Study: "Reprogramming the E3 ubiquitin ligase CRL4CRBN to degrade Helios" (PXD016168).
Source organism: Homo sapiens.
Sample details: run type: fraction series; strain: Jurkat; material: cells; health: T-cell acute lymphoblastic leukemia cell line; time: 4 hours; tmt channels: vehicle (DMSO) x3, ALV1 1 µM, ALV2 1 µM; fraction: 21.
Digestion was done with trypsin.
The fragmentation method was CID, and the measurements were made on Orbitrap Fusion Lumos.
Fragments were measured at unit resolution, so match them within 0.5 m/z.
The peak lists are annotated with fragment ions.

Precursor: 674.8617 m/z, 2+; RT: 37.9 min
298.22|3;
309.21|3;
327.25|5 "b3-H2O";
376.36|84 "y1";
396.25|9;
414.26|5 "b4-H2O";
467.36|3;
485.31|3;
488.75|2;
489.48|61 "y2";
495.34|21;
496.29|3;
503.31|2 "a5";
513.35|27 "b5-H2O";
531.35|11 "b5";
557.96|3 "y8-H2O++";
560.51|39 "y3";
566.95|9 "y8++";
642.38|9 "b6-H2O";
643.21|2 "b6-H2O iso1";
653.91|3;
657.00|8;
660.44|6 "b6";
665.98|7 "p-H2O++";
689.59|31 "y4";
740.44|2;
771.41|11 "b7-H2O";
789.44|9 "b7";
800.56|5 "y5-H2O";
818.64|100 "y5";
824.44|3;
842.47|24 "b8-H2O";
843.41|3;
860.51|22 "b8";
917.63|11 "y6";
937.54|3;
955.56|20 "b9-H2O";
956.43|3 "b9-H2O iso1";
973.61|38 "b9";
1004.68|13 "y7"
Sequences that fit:
1. ESQSVEEALK(+229.16), almost certain
Formula: C54[13C]4H98N13[15N]O22
Theoretical neutral mass: 1347.7085 Da
Error: +0.3 ppm
Share of listed intensity explained: 89%
Bonds covered: 8 of 9
Protein match: GMP synthase [glutamine-hydrolyzing] (GMPS, P49915)
Residues: 279-288
Organism: Homo sapiens